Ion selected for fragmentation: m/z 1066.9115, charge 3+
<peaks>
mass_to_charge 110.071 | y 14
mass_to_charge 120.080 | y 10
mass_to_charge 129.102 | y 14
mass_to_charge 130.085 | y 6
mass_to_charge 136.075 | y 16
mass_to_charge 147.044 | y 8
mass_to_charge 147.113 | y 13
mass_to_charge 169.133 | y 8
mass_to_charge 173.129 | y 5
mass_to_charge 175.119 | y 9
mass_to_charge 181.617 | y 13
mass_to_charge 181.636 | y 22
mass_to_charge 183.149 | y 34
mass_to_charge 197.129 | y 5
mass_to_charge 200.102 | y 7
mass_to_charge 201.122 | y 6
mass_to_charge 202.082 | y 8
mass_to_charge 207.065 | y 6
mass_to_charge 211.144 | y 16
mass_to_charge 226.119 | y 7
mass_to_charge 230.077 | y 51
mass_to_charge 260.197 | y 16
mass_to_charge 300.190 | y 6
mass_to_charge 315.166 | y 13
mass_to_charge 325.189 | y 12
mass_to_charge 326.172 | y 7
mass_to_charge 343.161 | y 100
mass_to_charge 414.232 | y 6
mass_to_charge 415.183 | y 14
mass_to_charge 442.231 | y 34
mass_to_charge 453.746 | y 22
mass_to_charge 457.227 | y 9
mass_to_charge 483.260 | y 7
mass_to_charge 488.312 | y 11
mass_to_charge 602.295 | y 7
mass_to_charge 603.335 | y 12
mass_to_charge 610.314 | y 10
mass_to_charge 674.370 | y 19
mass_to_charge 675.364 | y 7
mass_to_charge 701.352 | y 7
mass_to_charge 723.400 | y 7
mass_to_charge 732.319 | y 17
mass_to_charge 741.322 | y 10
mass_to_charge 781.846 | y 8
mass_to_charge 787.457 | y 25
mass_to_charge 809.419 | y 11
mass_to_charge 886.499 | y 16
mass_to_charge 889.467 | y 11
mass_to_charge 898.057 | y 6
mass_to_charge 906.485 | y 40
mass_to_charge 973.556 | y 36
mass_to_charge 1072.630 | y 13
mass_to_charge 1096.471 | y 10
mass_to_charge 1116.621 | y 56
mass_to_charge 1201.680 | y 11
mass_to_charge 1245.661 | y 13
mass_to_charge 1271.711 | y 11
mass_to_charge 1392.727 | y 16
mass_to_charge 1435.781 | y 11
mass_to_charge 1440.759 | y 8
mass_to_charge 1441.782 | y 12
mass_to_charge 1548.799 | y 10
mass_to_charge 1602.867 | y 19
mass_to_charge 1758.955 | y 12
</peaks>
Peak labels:
ion	m/z
y1 +K	147.113
y2 +L	260.197
y4 +DI	488.312
y5 +D	603.335
y6 +A	674.370
y7 +L	787.457
y9 +SV	973.556
y10 +V	1072.630
y12 +AQ	1271.711
y16	1758.955
b2 +ND	230.077
b3 +I	343.161
b4 +V	442.231
b13	1440.759
y1-H2O	129.102
y1-NH3	130.085
b7-H2O	723.400
a2	202.082
a3	315.166
a4	414.232
int LS-CO	173.129
int PL-CO	183.149
int AQ	200.102
int LS	201.122
int PL	211.144
int VLS	300.190
int NPL	325.189
int LADD	415.183
int DDIL	457.227
imm Y	136.075
Assignment: NDIVLSVTELNKNPLNYAQVSVLADDILK
Est. probability: 0.99
Elemental formula: C142H236N36O47 | Theoretical neutral mass: 3197.7184 Da | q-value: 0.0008 | Precursor neutral mass: 3197.713 Da

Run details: Sample species: Arabidopsis thaliana. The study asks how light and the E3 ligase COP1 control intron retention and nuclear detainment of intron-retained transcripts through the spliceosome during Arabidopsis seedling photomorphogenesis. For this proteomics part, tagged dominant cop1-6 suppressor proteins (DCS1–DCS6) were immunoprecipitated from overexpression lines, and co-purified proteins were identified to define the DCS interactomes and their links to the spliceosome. Sample details: genotype: DCS3 overexpression (HA tag); treatment: immunoprecipitation bait DCS3 (HA tag). Enzyme: trypsin. Fragment spectra were generated by HCD and measured on Orbitrap Fusion.